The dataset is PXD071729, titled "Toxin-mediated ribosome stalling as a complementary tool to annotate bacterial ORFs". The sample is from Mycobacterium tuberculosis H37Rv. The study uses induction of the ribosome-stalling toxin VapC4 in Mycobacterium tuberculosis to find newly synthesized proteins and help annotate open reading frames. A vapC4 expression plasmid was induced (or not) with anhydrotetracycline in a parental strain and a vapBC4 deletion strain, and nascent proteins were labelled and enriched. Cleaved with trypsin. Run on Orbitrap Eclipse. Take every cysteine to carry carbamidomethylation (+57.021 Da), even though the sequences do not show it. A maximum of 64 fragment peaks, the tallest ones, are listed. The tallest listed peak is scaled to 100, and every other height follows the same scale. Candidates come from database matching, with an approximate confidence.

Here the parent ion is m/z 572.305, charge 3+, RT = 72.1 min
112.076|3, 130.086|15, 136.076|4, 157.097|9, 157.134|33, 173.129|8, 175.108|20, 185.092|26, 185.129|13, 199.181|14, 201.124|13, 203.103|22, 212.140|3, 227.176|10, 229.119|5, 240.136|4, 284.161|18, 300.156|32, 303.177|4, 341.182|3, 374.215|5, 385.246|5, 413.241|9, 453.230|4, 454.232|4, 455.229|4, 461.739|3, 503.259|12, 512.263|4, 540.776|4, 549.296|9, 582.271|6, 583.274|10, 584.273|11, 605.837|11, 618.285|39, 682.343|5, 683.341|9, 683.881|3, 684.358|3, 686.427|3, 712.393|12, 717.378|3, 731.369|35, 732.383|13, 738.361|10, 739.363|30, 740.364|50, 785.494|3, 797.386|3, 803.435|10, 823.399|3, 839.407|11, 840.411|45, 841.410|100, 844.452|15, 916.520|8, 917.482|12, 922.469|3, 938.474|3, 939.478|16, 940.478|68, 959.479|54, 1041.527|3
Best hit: AGYGGVIGVGQGSSRPPR (good, 90%)
Molecular formula: C73H119N25O23 | Calculated monoisotopic mass: 1713.8911 Da | Intensity explained: 5% | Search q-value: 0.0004 | Protein: Probable cytosol aminopeptidase (pepA, P9WHT3) | Protein's organism: Mycobacterium tuberculosis | Precursor neutral mass: 1713.893 Da
Annotated peaks:
112.076|3 ?, 130.086|15 ?, 136.076|4 immonium Y, 157.097|9 ?, 157.134|33 ?, 173.129|8 ?, 175.108|20 ?, 185.092|26 ?, 185.129|13 ?, 199.181|14 ?, 201.124|13 ?, 203.103|22 ?, 212.140|3 ?, 227.176|10 ?, 229.119|5 ?, 240.136|4 ?, 284.161|18 ?, 300.156|32 ?, 303.177|4 ?, 341.182|3 ?, 374.215|5 ?, 385.246|5 ?, 413.241|9 ?, 453.230|4 ?, 454.232|4 ?, 455.229|4 ?, 461.739|3 ?, 503.259|12 ?, 512.263|4 ?, 540.776|4 y11-NH3++, 549.296|9 y11++, 582.271|6 ?, 583.274|10 ?, 584.273|11 ?, 605.837|11 y12++, 618.285|39 ?, 682.343|5 ?, 683.341|9 ?, 683.881|3 y14++, 684.358|3 ?, 686.427|3 ?, 712.393|12 y15++, 717.378|3 ?, 731.369|35 ?, 732.383|13 ?, 738.361|10 ?, 739.363|30 ?, 740.364|50 ?, 785.494|3 ?, 797.386|3 ?, 803.435|10 ?, 823.399|3 ?, 839.407|11 ?, 840.411|45 ?, 841.410|100 ?, 844.452|15 ?, 916.520|8 ?, 917.482|12 ?, 922.469|3 ?, 938.474|3 ?, 939.478|16 ?, 940.478|68 ?, 959.479|54 ?, 1041.527|3 ?